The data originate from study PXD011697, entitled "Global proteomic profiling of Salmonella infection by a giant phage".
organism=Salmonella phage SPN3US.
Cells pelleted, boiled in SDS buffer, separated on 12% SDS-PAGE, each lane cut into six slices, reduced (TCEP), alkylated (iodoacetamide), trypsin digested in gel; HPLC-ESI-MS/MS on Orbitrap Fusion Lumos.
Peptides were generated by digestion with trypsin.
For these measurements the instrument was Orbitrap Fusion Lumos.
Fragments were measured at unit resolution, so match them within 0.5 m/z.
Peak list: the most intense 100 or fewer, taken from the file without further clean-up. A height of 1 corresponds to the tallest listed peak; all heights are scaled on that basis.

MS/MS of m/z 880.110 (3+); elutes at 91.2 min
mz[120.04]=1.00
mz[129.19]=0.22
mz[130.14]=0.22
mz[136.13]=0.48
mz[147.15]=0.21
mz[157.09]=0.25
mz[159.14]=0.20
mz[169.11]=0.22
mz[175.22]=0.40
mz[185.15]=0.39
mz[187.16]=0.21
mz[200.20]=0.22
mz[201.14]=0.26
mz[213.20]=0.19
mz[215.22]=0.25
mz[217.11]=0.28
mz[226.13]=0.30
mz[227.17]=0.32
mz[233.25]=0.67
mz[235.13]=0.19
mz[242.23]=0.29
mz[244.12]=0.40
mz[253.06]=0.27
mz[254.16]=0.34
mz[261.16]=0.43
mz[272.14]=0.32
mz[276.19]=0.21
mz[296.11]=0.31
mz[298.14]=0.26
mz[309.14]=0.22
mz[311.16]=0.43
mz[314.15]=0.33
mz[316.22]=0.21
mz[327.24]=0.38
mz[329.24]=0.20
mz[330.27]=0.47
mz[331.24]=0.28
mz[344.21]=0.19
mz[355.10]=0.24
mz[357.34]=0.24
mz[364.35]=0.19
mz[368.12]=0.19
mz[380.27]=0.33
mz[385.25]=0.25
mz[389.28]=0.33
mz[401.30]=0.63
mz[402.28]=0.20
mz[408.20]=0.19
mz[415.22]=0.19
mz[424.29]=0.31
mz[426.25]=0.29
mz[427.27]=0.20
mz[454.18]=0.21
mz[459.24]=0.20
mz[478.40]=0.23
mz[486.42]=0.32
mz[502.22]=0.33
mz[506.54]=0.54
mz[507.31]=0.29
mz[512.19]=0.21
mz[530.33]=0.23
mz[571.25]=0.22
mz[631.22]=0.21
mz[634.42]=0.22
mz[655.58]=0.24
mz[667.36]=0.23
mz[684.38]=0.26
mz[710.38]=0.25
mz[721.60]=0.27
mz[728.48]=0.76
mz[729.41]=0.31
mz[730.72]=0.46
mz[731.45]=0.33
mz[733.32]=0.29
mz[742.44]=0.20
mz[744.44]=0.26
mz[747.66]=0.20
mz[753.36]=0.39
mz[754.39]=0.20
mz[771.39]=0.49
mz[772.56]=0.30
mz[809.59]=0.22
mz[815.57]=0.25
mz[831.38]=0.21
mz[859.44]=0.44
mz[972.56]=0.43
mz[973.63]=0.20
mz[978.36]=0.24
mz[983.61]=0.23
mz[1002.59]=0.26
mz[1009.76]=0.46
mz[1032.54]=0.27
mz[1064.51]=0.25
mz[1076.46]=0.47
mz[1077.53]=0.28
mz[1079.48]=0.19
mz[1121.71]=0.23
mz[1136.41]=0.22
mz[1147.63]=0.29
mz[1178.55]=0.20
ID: NPVLM[Oxidation]LSPGPGVPSEAGC[Carbamidomethyl]MPELLTR - confident
Explained intensity: 28%
Bonds covered: 16 of 24
Precursor neutral mass: 2637.308 Da
Fragment assignments:
728.48 → y6
771.39 → b7
1076.46 → y9
730.72 → y13++
859.44 → y7
311.16 → b3
175.22 → y1
753.36 → b7-H2O
389.28 → y3
502.22 → y4
729.41 → y6 iso1
424.29 → b4
772.56 → b7 iso1
1147.63 → y10
1077.53 → y9 iso1
684.38 → b6
157.09 → y1-H2O
710.38 → y6-H2O
667.36 → b6-NH3
571.25 → b5
276.19 → y2
316.22 → y5++
631.22 → y5
1178.55 → b12
1079.48 → b11